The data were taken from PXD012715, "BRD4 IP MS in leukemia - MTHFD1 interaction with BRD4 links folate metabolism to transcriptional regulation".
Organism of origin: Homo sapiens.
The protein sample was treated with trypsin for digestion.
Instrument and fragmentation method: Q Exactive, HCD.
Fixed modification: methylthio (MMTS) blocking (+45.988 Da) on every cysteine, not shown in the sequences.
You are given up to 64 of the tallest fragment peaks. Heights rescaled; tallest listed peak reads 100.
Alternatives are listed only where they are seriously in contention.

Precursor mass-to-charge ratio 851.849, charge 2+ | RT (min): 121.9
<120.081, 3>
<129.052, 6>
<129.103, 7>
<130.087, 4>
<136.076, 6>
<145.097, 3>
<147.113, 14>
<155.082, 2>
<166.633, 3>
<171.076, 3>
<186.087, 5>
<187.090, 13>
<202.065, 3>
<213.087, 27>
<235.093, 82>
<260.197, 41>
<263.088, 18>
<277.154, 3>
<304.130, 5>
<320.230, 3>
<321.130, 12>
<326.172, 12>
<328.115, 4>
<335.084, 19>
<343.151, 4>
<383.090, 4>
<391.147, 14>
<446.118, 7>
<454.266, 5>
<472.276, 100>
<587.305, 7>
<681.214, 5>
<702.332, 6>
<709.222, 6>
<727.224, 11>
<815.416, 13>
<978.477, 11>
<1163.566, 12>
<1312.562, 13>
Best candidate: CIQCGQYLDDPDLK
Est. probability: 0.99
Modified residues: only the fixed ones; Chemical formula: C70H111N17O24S4; Monoisotopic mass: 1701.6871 Da; Matched intensity: 82%; Backbone bonds with an ion: 10 of 13; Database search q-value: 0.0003; From protein: DNA (cytosine-5)-methyltransferase 1 (DNMT1, P26358); Position in protein: 353-366; Neutral mass: 1701.683 Da
Ion assignments: {"147.113": "y1", "260.197": "y2", "472.276": "y4", "587.305": "y5", "702.332": "y6", "815.416": "y7", "978.477": "y8", "1163.566": "y10", "1312.562": "y11", "263.088": "b2", "391.147": "b3", "129.103": "y1-H2O", "130.087": "y1-NH3", "454.266": "y4-H2O", "235.093": "a2", "186.087": "int. GQ", "213.087": "int. DP", "277.154": "int. YL", "326.172": "int. PDL", "328.115": "int. DDP", "335.084": "int. QCG", "136.076": "Imm-Y"}